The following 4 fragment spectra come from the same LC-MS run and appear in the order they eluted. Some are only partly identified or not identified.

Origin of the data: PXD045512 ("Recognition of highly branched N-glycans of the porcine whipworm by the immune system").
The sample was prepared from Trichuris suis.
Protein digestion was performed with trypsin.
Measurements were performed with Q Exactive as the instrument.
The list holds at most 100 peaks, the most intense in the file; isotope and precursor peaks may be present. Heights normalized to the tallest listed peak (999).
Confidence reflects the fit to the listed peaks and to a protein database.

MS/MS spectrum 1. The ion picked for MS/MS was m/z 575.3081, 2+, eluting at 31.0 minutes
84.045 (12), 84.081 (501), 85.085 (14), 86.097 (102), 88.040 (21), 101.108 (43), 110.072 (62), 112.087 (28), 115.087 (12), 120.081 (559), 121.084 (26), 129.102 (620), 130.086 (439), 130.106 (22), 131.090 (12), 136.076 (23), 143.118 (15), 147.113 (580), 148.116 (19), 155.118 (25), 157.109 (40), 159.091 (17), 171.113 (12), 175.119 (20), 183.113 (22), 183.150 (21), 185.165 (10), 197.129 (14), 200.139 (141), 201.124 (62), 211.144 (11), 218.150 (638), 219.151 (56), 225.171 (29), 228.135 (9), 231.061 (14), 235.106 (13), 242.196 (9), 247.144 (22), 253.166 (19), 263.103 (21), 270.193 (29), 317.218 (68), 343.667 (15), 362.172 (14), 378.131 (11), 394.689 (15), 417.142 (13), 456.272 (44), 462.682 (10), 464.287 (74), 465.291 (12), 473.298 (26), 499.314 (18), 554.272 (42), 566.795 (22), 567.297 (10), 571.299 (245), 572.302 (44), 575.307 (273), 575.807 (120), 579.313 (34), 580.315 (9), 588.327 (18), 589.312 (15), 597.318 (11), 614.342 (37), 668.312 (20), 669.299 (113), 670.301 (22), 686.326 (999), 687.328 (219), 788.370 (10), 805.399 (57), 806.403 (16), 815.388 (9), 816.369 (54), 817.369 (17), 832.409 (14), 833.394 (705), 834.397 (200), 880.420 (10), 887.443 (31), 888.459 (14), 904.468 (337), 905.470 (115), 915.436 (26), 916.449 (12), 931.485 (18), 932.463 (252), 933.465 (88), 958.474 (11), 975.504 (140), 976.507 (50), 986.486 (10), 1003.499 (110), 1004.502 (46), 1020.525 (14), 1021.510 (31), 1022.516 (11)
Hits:
1) RLWDDFVAK (99%)
Modifications: none | Precursor neutral mass: 1148.602 Da | Termini: one end was not made by the enzyme | Order not fixed by the main ion series: R1-L2
Annotated peaks: 84.081 = Imm-K-NH3; 85.085 = Imm-K-NH3 13C; 86.097 = Imm-L/I; 88.040 = Imm-D; 101.108 = Imm-K; 112.087 = Imm-R-NH3; 120.081 = Imm-F; 121.084 = Imm-F 13C; 129.102 = y1-H2O+; 130.086 = y1-NH3+; 130.106 = y1-H2O+ 13C; 131.090 = y1-NH3+ 13C; 143.118 = int(VA-CO); 147.113 = y1+; 148.116 = y1+ 13C; 159.091 = Imm-W; 171.113 = int(VA); 200.139 = y2-H2O+; 201.124 = y2-NH3+; 218.150 = y2+; 219.151 = int(FV-CO); 231.061 = int(DD); 235.106 = int(DF-CO); 242.196 = a2+; 247.144 = int(FV); 253.166 = b2-NH3+; 263.103 = int(DF); 270.193 = b2+; 317.218 = y3+; 343.667 = b5++; 362.172 = int(DFV); 378.131 = int(DDF); 417.142 = int(WDD); 456.272 = b3+; 464.287 = y4+; 465.291 = y4+ 13C; 554.272 = b4-NH3+; 566.795 = p-NH3++; 567.297 = p-NH3++ 13C; 571.299 = b4+; 572.302 = b4+ 13C; 575.307 = p++; 575.807 = p++ 13C; 579.313 = y5+; 580.315 = y5+ 13C; 668.312 = b5-H2O+; 669.299 = b5-NH3+; 670.301 = b5-NH3+ 13C; 686.326 = b5+; 687.328 = b5+ 13C; 805.399 = a6+; 806.403 = a6+ 13C; 815.388 = b6-H2O+; 816.369 = b6-NH3+; 817.369 = b6-NH3+ 13C; 833.394 = b6+; 834.397 = b6+ 13C; 880.420 = y7+; 904.468 = a7+; 905.470 = a7+ 13C; 915.436 = b7-NH3+; 932.463 = b7+; 933.465 = b7+ 13C; 975.504 = a8+; 976.507 = a8+ 13C; 1003.499 = b8+; 1004.502 = b8+ 13C

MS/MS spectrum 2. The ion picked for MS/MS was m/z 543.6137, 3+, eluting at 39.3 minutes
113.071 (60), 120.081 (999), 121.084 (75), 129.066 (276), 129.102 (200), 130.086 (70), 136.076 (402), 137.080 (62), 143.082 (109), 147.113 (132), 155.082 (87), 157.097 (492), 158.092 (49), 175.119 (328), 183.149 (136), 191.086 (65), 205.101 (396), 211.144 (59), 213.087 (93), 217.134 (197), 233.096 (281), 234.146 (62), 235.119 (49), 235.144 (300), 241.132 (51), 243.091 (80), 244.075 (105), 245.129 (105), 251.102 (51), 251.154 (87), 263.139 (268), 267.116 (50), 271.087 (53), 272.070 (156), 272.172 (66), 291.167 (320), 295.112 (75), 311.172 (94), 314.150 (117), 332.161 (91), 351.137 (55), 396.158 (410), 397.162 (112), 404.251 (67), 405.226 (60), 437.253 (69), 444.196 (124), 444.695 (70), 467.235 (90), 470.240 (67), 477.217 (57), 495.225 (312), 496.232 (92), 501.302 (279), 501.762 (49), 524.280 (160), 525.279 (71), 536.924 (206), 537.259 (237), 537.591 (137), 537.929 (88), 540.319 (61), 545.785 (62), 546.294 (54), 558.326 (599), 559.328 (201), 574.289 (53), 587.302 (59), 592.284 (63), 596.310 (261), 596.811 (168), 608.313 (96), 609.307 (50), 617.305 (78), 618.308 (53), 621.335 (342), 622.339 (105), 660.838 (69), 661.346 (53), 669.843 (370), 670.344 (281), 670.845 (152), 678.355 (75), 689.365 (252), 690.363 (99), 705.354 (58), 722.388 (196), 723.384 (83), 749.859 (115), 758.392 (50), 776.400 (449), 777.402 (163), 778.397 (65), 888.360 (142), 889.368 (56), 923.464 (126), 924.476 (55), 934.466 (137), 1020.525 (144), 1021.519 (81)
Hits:
1) TMYVIPFSMGPIGSK picked at isotope +1 (99%)
Modifications: none | Protein match: phosphoenolpyruvate carboxykinase (GTP) (M513_02015, A0A085MIT4) | Taxon: Trichuris suis | Precursor neutral mass: 1627.819 Da (M+1 peak) | Order not fixed by the main ion series: T1-M2
Annotated peaks: 120.081 = Imm-F; 121.084 = Imm-F 13C; 129.102 = y1-H2O+; 130.086 = y1-NH3+; 136.076 = Imm-Y; 137.080 = Imm-Y 13C; 147.113 = y1+; 155.082 = int(GP); 183.149 = int(IP-CO); 205.101 = a2+; 211.144 = int(IP); 217.134 = int(PF-CO); 233.096 = b2+; 234.146 = y2+; 235.144 = int(YV-CO); 245.129 = int(PF); 251.154 = y5++; 263.139 = int(YV); 267.116 = int(MY-CO); 291.167 = y3+; 295.112 = int(MY); 314.150 = int(PFS-H2O); 332.161 = int(PFS); 396.158 = b3+; 397.162 = b3+ 13C; 404.251 = y4+; 467.235 = a4+; 477.217 = b4-H2O+; 495.225 = b4+; 496.232 = b4+ 13C; 501.302 = y5+; 501.762 = y10-H2O++; 540.319 = y6-H2O+; 558.326 = y6+; 559.328 = y6+ 13C; 608.313 = b5+; 689.365 = y7+; 690.363 = y7+ 13C; 705.354 = b6+; 758.392 = y8-H2O+; 776.400 = y8+; 777.402 = y8+ 13C; 923.464 = y9+; 924.476 = y9+ 13C; 1020.525 = y10+

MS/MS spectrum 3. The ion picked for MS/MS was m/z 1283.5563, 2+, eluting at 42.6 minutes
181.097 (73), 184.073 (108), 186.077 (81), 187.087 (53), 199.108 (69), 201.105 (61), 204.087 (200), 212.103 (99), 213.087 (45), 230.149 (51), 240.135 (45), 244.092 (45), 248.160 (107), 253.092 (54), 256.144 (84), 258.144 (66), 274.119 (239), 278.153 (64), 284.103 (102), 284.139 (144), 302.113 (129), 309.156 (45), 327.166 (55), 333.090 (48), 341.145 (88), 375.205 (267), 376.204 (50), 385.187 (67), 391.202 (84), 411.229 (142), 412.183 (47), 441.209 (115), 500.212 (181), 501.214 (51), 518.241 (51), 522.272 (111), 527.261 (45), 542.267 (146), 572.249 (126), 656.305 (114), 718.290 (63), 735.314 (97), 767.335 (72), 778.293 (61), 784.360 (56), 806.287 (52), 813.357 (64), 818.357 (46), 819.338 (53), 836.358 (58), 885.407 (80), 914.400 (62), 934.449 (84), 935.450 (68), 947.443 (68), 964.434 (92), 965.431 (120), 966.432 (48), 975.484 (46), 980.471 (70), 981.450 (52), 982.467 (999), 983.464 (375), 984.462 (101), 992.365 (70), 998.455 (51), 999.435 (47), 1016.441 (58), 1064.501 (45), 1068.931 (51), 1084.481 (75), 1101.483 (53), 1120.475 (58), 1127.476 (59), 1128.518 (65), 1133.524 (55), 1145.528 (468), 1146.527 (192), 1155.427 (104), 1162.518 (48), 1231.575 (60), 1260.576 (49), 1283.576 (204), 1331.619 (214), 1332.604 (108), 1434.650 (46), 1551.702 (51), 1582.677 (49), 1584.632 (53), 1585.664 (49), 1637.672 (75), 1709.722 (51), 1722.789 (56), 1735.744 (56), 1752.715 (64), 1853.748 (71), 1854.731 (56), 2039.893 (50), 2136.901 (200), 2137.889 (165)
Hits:
1) LPDGN(deam)YPSAAC(cam)SADYYVC(cam)SGGLAR picked at isotope +1 (40%)
Precursor neutral mass: 2565.098 Da (M+1 peak)
Annotated peaks: 327.166 = int(PSAA); 982.467 = y9+; 983.464 = y9+ 13C; 984.462 = y9+ 13C2; 1120.475 = y21++; 1128.518 = y10-NH3+; 1145.528 = y10+; 1146.527 = y10+ 13C; 1260.576 = y11+; 1331.619 = y12+

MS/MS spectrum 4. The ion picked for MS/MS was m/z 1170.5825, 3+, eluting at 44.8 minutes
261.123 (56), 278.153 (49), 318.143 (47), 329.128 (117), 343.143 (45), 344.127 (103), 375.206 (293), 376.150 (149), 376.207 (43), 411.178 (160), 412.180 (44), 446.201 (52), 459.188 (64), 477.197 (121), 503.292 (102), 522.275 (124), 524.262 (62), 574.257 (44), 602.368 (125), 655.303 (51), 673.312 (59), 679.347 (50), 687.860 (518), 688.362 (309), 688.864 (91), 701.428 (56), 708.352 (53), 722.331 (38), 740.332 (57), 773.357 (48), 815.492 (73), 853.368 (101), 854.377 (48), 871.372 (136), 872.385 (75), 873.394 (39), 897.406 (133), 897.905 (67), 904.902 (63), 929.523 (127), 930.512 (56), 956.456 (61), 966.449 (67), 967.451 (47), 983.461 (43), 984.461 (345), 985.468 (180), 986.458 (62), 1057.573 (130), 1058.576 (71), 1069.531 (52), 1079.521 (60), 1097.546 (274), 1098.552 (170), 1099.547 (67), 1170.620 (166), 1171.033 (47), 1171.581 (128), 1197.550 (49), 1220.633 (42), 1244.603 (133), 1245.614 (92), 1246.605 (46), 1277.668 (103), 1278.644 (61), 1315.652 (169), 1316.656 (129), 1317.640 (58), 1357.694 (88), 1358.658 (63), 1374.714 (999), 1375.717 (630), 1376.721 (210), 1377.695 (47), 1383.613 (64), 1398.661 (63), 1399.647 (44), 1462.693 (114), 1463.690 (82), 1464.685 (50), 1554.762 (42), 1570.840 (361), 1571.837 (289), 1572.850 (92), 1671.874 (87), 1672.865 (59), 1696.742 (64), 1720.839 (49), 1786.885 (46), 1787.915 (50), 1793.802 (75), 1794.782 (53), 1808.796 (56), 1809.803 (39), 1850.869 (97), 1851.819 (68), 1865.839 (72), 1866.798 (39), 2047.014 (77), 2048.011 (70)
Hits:
1) SHWIDTMLLFAM(ox)PYDTPVPGYQNNVVNTLR picked at isotope +1 (99%)
Modifications: oxidation on M12 | Precursor neutral mass: 3508.726 Da (M+1 peak) | Order not fixed by the main ion series: S1-W3, D5-T6, P13-Y14, P17-V18, N27-R30
Annotated peaks: 261.123 = int(PY); 318.143 = int(PGY); 376.150 = int(PYD); 411.178 = b3+; 412.180 = b3+ 13C; 446.201 = int(PGYQ); 477.197 = int(PYDT); 503.292 = y4+; 524.262 = b4+; 602.368 = y5+; 679.347 = y12-NH3++; 687.860 = y12++; 688.362 = y12++ 13C; 688.864 = y12++ 13C2; 701.428 = y6+; 722.331 = b6-H2O+; 740.332 = b6+; 853.368 = b7-H2O+; 854.377 = b7-H2O+ 13C; 871.372 = b7+; 929.523 = y8+; 966.449 = b8-H2O+; 967.451 = b8-H2O+ 13C; 984.461 = b8+; 985.468 = b8+ 13C; 1057.573 = y9+; 1058.576 = y9+ 13C; 1079.521 = b9-H2O+; 1097.546 = b9+; 1098.552 = b9+ 13C; 1099.547 = b9+ 13C2; 1220.633 = y10+; 1244.603 = b10+; 1245.614 = b10+ 13C; 1277.668 = y11+; 1315.652 = b11+; 1316.656 = b11+ 13C; 1357.694 = y12-NH3+; 1374.714 = y12+; 1375.717 = y12+ 13C; 1376.721 = y12+ 13C2; 1462.693 = b12+; 1463.690 = b12+ 13C; 1464.685 = b12+ 13C2; 1570.840 = y14+; 1571.837 = y14+ 13C; 1572.850 = y14+ 13C2; 1671.874 = y15+; 1672.865 = y15+ 13C; 1786.885 = y16+; 2047.014 = y18+; 2048.011 = y18+ 13C